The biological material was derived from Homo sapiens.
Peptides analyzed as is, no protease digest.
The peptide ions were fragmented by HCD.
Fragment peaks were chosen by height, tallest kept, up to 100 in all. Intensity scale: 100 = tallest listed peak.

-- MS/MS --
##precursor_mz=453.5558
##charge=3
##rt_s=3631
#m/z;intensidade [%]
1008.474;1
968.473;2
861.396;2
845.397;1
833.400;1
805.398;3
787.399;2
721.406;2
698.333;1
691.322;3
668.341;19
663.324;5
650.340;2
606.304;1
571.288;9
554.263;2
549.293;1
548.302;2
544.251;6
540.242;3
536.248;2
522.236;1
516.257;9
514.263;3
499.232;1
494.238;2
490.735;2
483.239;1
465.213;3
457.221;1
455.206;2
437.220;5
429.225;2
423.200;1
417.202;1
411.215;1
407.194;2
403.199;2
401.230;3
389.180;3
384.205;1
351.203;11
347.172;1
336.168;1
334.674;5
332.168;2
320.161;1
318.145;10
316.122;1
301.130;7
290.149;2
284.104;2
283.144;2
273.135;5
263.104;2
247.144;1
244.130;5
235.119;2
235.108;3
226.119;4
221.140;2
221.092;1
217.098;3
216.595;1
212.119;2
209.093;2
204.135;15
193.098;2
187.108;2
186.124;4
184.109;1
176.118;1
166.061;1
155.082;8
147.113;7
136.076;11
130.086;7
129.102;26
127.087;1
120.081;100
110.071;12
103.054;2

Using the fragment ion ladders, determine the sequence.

Precursor neutral mass is 1357.646 Da (m/z 453.5558, charge state 3+).

y series, reading in from the C-terminus, initial value water plus a proton (19.018):
y1 147.113: +128.095 = K
y2 204.135: +57.022 = G
y3 351.203: +147.068 = F
y4 514.263: +163.060 = Y
y5 571.288: +57.025 = G
y6 668.341: +97.053 = P
y7 805.398: +137.057 = H
y8 968.473: +163.075 = Y
Last y -> MH+ (whole peptide): 390.18 = an unassigned stretch

b ions read from the N-terminal end; the starting point is a proton (1.007):
b2 263.104: +262.097 = a gap (could be D + F, or M + M, in either order)
b4 554.263: +291.159 = a gap (could be K + Y, in either order)
b5 691.322: +137.059 = H
b7 845.397: +154.075 = a gap (could be G + P, in either order)

Between the cleavages of b 263.104 and y 968.473, by the precursor mass: 128.08 = K

Combined: [262.097]KYHPGYFGK. These steps give only the mass of each gap.

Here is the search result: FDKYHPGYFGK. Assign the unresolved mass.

262.097: FD, 262.095 by calculation
The peptide's calculated mass is 1357.646 Da.

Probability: 99%
Peak annotations:
| m/z | ion |
|---|---|
| 147.11 | y1 |
| 204.14 | y2 |
| 351.20 | y3 |
| 514.26 | y4 |
| 571.29 | y5 |
| 668.34 | y6 |
| 334.67 | y6²⁺ |
| 805.40 | y7 |
| 403.20 | y7²⁺ |
| 968.47 | y8 |
| 606.30 | y10²⁺ |
| 263.10 | b2 |
| 554.26 | b4 |
| 691.32 | b5 |
| 845.40 | b7 |
| 423.20 | b7²⁺ |
| 129.10 | y1-H2O |
| 130.09 | y1-NH3 |
| 186.12 | y2-H2O |
| 187.11 | y2-NH3 |
| 536.25 | b4-H2O |
| 235.11 | a2 |
| 663.32 | a5 |
| 127.09 | internal PG-CO |
| 155.08 | internal PG |
| 193.10 | internal GY-CO |
| 221.09 | internal GY |
| 235.12 | internal HP |
| 244.13 | internal DK |
| 273.14 | internal YH-CO |
| 301.13 | internal YH |
| 318.15 | internal PGY |
| 407.19 | internal DKY |
| 429.23 | internal KYH |
| 455.21 | internal YHPG |
| 465.21 | internal PGYF |
| 522.24 | internal PGYFG |
| 544.25 | internal DKYH |
| 110.07 | immonium H |
| 120.08 | immonium F |
| 136.08 | immonium Y |